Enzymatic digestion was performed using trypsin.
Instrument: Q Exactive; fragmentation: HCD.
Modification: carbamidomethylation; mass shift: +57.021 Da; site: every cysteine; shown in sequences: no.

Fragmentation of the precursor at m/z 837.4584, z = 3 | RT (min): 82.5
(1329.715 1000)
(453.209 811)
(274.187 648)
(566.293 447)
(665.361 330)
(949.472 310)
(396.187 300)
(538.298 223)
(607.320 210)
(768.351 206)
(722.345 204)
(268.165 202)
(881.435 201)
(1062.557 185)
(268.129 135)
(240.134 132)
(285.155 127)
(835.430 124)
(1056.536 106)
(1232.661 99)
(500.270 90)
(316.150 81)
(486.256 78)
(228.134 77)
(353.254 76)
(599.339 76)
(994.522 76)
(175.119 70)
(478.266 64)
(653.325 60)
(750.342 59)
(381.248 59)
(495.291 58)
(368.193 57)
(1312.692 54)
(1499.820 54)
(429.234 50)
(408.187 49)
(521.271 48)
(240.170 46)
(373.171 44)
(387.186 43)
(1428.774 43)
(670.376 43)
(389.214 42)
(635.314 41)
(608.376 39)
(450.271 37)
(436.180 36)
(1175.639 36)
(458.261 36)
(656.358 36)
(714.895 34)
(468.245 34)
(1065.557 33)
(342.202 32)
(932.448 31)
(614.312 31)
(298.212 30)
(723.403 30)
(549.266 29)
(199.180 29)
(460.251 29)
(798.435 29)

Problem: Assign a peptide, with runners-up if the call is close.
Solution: QGVQGISDLIAVPGLINLDFADVR [99%]

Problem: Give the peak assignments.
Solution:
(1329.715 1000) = y(12)
(453.209 811) = b(5)-NH3
(274.187 648) = y(2)
(566.293 447) = b(6)-NH3
(665.361 330) = y(12) 2+
(949.472 310) = y(8)
(396.187 300) = b(4)-NH3
(538.298 223) = n/a
(607.320 210) = y(5)
(768.351 206) = b(8)-NH3
(722.345 204) = y(6)
(268.165 202) = int(AVP)
(881.435 201) = b(9)-NH3
(1062.557 185) = y(9)
(268.129 135) = b(3)-NH3
(240.134 132) = n/a
(285.155 127) = b(3)
(835.430 124) = y(7)
(1056.536 106) = n/a
(1232.661 99) = y(11)
(500.270 90) = n/a
(316.150 81) = int(ISD)
(486.256 78) = n/a
(228.134 77) = int(VQ)
(353.254 76) = n/a
(599.339 76) = n/a
(994.522 76) = b(10)-NH3
(175.119 70) = y(1)
(478.266 64) = n/a
(653.325 60) = b(7)-NH3
(750.342 59) = n/a
(381.248 59) = int(IAVP)
(495.291 58) = int(PGLIN)
(368.193 57) = n/a
(1312.692 54) = y(12)-NH3
(1499.820 54) = y(14)
(429.234 50) = int(ISDL)
(408.187 49) = n/a
(521.271 48) = n/a
(240.170 46) = n/a
(373.171 44) = int(GISD)
(387.186 43) = n/a
(1428.774 43) = y(13)
(670.376 43) = n/a
(389.214 42) = y(3)
(635.314 41) = n/a
(608.376 39) = int(PGLINL)
(450.271 37) = n/a
(436.180 36) = n/a
(1175.639 36) = y(10)
(458.261 36) = n/a
(656.358 36) = y(12)-H2O 2+
(714.895 34) = y(13) 2+
(468.245 34) = n/a
(1065.557 33) = b(11)-NH3
(342.202 32) = int(DLI)
(932.448 31) = y(8)-NH3
(614.312 31) = n/a
(298.212 30) = int(LIA)
(723.403 30) = n/a
(549.266 29) = n/a
(199.180 29) = n/a
(460.251 29) = y(4)
(798.435 29) = y(15)-NH3 2+

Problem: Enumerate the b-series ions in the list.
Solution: b3.